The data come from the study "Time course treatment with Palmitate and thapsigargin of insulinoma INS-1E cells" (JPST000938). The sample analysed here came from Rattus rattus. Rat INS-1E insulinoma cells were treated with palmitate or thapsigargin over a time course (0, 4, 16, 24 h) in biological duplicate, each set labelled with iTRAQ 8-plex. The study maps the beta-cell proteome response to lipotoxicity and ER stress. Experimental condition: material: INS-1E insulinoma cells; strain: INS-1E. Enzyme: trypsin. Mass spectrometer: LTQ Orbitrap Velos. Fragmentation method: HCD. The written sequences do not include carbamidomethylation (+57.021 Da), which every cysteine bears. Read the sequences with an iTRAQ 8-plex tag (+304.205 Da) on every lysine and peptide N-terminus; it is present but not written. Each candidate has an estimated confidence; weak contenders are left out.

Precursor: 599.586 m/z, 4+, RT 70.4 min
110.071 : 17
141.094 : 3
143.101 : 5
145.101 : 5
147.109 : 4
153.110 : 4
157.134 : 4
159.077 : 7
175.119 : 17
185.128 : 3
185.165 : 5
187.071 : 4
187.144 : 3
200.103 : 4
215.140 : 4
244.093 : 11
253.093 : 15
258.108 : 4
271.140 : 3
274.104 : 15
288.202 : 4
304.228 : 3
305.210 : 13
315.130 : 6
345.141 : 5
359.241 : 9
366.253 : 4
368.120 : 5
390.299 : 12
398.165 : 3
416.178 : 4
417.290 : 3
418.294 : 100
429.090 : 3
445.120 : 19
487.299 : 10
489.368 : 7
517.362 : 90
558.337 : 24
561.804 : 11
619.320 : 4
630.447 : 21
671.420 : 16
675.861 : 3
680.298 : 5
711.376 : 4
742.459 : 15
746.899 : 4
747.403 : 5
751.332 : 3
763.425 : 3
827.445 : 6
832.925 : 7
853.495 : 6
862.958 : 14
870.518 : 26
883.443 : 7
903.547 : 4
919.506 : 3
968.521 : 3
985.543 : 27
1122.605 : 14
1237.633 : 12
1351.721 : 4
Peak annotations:
- 175.12: y1
- 288.20: y2
- 359.24: y3
- 487.30: y4
- 558.34: y5
- 671.42: y6
- 742.46: y7
- 870.52: y8
- 985.54: y9
- 1122.61: y10
- 561.80: y10++
- 1237.63: y11
- 619.32: y11++
- 675.86: y12++
- 711.38: y13++
- 746.90: y14++
- 832.93: y16++
- 883.44: y17++
- 418.29: b1
- 517.36: b2
- 630.45: b3
- 903.55: b6
- 827.45: b13++
- 862.96: b14++
- 919.51: b15++
- 853.50: y8-NH3
- 968.52: y9-NH3
- 390.30: a1
- 489.37: a2
- 157.13: int AL-CO
- 159.08: int TG
- 185.13: int AL
- 187.07: int DA
- 187.14: int IT-CO
- 200.10: int QA
- 215.14: int IT
- 244.09: int DQ
- 253.09: int DH
- 258.11: int DAA
- 271.14: int AQA
- 274.10: int TGD
- 315.13: int DQA
- 345.14: int TGDA
- 368.12: int DHD
- 110.07: immonium H
- 305.21: whole tag
- 747.40: y14++ isotope
Best candidate: IVITGDAALDHDQALAQAIR
Conf.: 99%
Modifications: only the fixed ones | Matched intensity: 88% | Bonds covered: 18 of 19 | Observed mass: 2394.315 Da | Residues whose order the peaks leave open: G5-D6